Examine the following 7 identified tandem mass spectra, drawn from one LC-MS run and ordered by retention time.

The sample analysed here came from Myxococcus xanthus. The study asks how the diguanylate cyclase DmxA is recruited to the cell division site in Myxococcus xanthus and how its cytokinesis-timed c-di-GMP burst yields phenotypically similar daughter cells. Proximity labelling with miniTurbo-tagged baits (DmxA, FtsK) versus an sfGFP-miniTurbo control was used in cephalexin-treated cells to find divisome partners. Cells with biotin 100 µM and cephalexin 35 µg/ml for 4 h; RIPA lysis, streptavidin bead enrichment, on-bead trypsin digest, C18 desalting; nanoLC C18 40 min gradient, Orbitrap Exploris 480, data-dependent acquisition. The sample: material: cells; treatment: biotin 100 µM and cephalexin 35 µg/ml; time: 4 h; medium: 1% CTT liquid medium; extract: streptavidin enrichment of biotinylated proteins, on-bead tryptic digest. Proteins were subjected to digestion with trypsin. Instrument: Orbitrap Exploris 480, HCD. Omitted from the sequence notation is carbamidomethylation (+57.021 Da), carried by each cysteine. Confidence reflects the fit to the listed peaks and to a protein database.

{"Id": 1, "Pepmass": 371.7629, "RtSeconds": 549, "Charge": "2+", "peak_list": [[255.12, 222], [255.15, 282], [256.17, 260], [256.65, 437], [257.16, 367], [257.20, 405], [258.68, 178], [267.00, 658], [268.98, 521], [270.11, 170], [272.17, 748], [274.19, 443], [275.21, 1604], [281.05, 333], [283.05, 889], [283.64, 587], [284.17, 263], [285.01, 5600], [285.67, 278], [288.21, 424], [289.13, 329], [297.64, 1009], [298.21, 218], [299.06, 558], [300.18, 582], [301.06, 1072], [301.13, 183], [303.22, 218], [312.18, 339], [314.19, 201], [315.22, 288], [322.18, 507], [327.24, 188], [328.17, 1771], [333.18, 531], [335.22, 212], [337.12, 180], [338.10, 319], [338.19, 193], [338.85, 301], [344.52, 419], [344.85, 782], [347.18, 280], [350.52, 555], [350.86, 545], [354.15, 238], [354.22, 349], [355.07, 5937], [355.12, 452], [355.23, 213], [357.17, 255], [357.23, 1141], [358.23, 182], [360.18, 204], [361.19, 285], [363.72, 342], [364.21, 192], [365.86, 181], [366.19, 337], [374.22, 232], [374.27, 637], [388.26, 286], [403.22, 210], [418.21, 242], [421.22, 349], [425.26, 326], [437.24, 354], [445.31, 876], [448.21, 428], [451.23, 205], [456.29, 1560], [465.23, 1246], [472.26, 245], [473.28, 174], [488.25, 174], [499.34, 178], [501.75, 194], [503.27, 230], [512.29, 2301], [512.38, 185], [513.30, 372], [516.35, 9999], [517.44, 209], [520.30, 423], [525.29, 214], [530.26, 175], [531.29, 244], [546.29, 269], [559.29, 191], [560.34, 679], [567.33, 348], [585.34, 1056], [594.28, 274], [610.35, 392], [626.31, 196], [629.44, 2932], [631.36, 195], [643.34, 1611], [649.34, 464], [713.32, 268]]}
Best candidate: IIAAVKK [strong]
What each peak is:
256.17  int. IAA
257.20  y(2)-H2O+
258.68  y(5)++
275.21  y(2)+
298.21  b(3)+
315.22  y(6)++
355.23  int. IAAV
445.31  y(4)+
516.35  y(5)+
629.44  y(6)+
Further peaks fit a co-eluting peptide: RGNHEVM(ox)VR, charge 3, m/z 371.86; its peaks: y(2)+ 274.19, b(3)+ 328.17, y(3)+ 421.22, b(4)+ 465.23, b(5)+ 594.28, y(5)+ 649.34

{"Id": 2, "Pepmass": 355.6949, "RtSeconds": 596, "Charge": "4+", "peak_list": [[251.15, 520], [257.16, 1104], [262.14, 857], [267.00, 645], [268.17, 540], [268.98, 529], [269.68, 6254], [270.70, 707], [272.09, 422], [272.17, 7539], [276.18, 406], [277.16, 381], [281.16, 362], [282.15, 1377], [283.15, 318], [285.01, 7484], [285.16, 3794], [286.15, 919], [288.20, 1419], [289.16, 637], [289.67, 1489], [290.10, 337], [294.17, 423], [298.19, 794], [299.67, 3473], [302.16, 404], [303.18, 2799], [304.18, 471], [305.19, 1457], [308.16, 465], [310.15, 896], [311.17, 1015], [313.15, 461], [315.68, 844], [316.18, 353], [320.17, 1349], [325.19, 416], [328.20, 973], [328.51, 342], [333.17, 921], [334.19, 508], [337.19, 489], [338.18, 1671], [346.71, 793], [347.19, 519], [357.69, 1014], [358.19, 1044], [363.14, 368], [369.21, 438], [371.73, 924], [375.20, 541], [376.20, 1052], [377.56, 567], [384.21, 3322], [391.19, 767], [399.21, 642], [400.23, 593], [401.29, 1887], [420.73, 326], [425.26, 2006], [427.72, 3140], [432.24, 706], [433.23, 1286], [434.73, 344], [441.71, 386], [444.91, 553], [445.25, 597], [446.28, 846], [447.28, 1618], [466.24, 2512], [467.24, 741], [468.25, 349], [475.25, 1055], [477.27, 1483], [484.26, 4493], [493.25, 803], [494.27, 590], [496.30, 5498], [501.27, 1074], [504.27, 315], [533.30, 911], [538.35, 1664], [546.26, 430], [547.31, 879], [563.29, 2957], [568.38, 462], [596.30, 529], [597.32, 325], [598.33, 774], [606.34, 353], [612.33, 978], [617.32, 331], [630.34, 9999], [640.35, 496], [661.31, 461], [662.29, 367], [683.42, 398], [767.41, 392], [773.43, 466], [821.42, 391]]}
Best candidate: SSDTKKPLPYQR [strong]
What each peak is:
272.09  b(3)-H2O+
282.15  y(4)++
286.15  y(2)-NH3+
290.10  b(3)+
303.18  y(2)+
377.56  y(9)+++
444.91  y(11)+++
445.25  y(11)+++ 13C
466.24  y(3)+
546.26  y(4)-NH3+
563.29  y(4)+
773.43  y(6)+
Further peaks fit a co-eluting peptide: VLSHPTVADK, charge 3, m/z 356.20; its peaks: y(2)+ 262.14, y(3)+ 333.17, y(4)+ 432.24, y(5)+ 533.30, y(6)+ 630.34, y(7)+ 767.41

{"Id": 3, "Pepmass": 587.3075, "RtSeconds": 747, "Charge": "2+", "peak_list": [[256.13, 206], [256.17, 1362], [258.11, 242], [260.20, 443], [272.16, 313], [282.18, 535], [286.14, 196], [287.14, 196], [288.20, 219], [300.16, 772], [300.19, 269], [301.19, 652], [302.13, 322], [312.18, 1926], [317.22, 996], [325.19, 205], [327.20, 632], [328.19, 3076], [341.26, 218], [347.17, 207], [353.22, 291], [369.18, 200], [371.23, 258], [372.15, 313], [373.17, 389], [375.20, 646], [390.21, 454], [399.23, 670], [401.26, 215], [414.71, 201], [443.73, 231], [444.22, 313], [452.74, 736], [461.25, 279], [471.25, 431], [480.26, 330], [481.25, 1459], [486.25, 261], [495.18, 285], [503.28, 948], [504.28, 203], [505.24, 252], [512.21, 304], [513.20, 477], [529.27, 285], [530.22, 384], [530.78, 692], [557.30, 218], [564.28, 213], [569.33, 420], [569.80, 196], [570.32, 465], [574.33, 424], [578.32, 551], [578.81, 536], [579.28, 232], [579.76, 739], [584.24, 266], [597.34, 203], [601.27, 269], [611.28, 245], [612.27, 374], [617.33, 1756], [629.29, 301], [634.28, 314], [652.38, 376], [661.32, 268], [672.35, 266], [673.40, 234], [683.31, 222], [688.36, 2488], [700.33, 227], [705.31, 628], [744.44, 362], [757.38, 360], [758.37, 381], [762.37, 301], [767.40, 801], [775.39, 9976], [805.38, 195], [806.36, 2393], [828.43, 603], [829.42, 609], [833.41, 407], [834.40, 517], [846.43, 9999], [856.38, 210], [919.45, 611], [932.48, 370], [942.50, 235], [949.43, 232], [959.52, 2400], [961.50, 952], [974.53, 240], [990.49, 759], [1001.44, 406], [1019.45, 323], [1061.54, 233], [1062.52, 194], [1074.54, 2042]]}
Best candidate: VDIASANGEAVK [very strong]
What each peak is:
258.11  int. GEA
272.16  int. IAS
300.16  int. DIA
300.19  a(3)+
317.22  y(3)+
328.19  b(3)+
371.23  a(4)+
372.15  int. ANGE
399.23  b(4)+
414.71  y(9)-H2O++
471.25  y(10)-H2O++
480.26  y(10)++
486.25  b(5)+
503.28  y(5)+
557.30  b(6)+
617.33  y(6)+
688.36  y(7)+
757.38  y(8)-H2O+
758.37  y(8)-NH3+
775.39  y(8)+
828.43  y(9)-H2O+
846.43  y(9)+
942.50  y(10)-NH3+
959.52  y(10)+
1074.54  y(11)+

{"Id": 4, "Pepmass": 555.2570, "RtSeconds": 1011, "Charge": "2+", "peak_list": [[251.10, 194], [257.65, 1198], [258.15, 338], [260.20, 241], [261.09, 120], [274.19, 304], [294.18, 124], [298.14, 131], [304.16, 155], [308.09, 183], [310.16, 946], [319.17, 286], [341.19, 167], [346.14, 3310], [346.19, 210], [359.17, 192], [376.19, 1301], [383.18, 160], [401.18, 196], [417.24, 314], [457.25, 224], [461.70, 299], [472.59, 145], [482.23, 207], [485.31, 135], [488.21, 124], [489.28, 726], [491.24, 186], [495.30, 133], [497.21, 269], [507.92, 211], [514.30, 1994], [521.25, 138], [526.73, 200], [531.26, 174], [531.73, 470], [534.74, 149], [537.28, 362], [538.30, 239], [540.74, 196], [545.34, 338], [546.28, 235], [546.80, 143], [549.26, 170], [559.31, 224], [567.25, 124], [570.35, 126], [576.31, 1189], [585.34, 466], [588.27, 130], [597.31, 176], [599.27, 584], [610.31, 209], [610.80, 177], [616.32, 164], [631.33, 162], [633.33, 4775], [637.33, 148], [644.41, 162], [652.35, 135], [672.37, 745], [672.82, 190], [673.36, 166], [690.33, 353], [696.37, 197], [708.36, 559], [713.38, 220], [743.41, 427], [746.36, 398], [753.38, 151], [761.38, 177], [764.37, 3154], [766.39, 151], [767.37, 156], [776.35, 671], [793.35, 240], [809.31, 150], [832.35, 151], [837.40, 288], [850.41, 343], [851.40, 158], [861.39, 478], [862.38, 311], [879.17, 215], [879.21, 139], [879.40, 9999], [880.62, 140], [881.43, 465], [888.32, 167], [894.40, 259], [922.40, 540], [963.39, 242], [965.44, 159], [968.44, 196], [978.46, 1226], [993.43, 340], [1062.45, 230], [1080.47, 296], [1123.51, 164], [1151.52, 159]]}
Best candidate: MVDMGSLGSGR [very strong]
What each peak is:
319.17  y(3)+
346.14  b(3)+
359.17  y(4)-NH3+
376.19  y(4)+
489.28  y(5)+
576.31  y(6)+
633.33  y(7)+
746.36  y(8)-H2O+
764.37  y(8)+
861.39  y(9)-H2O+
879.40  y(9)+
978.46  y(10)+

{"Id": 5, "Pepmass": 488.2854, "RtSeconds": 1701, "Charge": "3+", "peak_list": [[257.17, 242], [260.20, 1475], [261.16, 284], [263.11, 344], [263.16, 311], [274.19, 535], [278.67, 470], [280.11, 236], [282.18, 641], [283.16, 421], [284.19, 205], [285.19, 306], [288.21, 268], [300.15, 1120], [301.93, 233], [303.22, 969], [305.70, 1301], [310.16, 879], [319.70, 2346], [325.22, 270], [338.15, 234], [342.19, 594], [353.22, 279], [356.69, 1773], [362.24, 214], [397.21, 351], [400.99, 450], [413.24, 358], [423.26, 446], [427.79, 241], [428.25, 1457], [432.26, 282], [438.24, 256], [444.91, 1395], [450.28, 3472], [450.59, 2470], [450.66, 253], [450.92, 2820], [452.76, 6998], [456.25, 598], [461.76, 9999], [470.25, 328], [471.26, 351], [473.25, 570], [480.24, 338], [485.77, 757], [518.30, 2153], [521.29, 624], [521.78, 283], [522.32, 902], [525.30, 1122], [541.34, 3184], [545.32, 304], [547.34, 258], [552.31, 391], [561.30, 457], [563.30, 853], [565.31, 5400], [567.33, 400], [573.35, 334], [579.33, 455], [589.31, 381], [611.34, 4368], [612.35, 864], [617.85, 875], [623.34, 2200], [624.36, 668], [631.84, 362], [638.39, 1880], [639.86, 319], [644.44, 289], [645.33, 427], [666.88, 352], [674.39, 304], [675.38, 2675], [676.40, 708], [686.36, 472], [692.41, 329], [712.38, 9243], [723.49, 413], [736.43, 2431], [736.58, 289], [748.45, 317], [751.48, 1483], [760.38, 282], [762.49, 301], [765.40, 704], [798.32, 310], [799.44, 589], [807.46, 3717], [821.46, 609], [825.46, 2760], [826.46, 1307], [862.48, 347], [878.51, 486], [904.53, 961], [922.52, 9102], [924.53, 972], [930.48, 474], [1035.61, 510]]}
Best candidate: LKGELPLFDFKR [very strong]
What each peak is:
261.16  int. LF
282.18  b(3)-NH3+
283.16  y(4)++
303.22  y(2)+
319.70  b(6)++
356.69  y(5)++
397.21  int. GELP
428.25  b(4)+
450.28  y(3)+
450.59  y(11)+++
450.92  y(11)+++ 13C
452.76  y(7)-H2O++
461.76  y(7)++
518.30  y(8)++
541.34  b(5)+
565.31  y(4)+
611.34  y(10)++
638.39  b(6)+
675.38  y(11)++
712.38  y(5)+
825.46  y(6)+
922.52  y(7)+
1035.61  y(8)+

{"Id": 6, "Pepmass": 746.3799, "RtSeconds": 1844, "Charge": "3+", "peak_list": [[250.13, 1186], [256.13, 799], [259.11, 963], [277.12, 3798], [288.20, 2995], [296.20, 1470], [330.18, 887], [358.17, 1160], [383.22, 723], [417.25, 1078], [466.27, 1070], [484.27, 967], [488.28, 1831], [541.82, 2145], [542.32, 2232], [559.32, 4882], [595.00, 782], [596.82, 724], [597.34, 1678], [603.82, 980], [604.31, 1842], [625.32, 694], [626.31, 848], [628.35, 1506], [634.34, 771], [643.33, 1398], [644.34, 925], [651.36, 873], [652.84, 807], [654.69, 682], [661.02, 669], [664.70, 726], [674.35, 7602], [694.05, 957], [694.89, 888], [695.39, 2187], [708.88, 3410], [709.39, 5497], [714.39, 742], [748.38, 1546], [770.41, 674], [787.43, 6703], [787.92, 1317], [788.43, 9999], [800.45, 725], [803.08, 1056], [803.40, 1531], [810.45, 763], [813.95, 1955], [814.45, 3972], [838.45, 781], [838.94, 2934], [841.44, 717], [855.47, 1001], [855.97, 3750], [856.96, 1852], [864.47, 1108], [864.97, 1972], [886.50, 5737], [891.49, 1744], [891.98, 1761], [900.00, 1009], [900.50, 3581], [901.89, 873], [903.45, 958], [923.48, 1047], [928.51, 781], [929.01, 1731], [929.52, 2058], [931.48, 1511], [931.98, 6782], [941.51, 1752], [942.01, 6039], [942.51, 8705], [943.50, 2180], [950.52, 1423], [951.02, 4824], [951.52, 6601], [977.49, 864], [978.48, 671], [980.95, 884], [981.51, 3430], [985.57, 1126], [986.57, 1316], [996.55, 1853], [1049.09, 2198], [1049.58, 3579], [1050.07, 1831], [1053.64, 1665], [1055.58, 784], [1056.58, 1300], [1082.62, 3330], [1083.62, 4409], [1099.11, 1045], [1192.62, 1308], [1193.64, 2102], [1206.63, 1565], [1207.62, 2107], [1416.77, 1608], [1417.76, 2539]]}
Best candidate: EFVGETPWVHLDIAGPASSPK [strong]
What each peak is:
259.11  b(2)-H2O+
277.12  b(2)+
358.17  b(3)-H2O+
596.82  y(12)++
625.32  y(7)-H2O+
626.31  y(7)-NH3+
714.39  y(8)+
787.92  y(15)++
810.45  y(9)-NH3+
838.45  y(16)++
931.48  y(18)++
1055.58  y(11)+
1192.62  y(12)+
Further peaks fit a co-eluting peptide: GLAVTRPDGTTHPIPITATPVVLDAAEIR, charge 4, m/z 746.16; its peaks: y(2)+ 288.20, y(3)+ 417.25, y(4)+ 488.28, y(5)+ 559.32, y(6)+ 674.35, y(7)+ 787.43, y(8)+ 886.50, y(9)+ 985.57, y(10)+ 1082.62, b(12)+ 1206.63, b(14)+ 1416.77

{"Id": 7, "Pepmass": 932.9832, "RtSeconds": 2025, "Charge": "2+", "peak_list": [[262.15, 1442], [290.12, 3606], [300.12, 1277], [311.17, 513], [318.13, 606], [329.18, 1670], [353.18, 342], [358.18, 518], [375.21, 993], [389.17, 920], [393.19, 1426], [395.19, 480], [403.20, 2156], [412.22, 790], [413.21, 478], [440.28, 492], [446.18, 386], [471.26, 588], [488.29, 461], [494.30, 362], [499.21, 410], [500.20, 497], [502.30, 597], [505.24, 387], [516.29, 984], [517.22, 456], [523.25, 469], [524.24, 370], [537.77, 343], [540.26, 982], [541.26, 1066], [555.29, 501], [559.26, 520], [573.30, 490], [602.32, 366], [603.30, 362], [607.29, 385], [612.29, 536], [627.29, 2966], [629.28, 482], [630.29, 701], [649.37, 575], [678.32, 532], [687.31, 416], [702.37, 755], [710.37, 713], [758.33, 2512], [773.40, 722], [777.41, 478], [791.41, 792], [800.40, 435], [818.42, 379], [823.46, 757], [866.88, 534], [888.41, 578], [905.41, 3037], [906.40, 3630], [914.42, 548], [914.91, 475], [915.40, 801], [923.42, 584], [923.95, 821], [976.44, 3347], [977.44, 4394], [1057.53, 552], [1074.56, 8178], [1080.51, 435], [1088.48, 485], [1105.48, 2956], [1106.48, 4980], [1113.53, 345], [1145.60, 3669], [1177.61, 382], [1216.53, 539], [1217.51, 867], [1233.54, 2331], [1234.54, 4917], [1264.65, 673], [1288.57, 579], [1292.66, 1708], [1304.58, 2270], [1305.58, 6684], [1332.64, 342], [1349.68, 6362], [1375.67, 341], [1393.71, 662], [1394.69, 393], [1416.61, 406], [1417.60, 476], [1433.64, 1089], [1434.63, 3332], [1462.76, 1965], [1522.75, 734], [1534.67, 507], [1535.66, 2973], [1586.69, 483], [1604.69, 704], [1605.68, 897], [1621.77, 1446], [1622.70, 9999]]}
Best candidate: TGMLLGFAPAEQFNLQK [very strong]
What each peak is:
290.12  b(3)+
375.21  a(4)+
403.20  b(4)+
488.29  a(5)+
502.30  y(4)+
516.29  b(5)+
537.77  y(9)++
555.29  b(6)-H2O+
573.30  b(6)+
649.37  y(5)+
687.31  int. PAEQFN
702.37  b(7)-H2O+
773.40  b(8)-H2O+
777.41  y(6)+
791.41  b(8)+
1057.53  y(9)-NH3+
1074.56  y(9)+
1145.60  y(10)+
1292.66  y(11)+
1332.64  y(12)-NH3+
1349.68  y(12)+
1462.76  y(13)+
Further peaks fit a co-eluting peptide: LQSTEAQEAFMSFMSR, charge 2, m/z 931.92; its peaks: y(2)+ 262.15, b(3)+ 329.18, y(3)+ 393.19, y(4)+ 540.26, y(5)+ 627.29, y(6)+ 758.33, y(7)+ 905.41, y(8)+ 976.44, y(9)+ 1105.48, y(10)+ 1233.54, y(11)+ 1304.58, y(13)+ 1534.67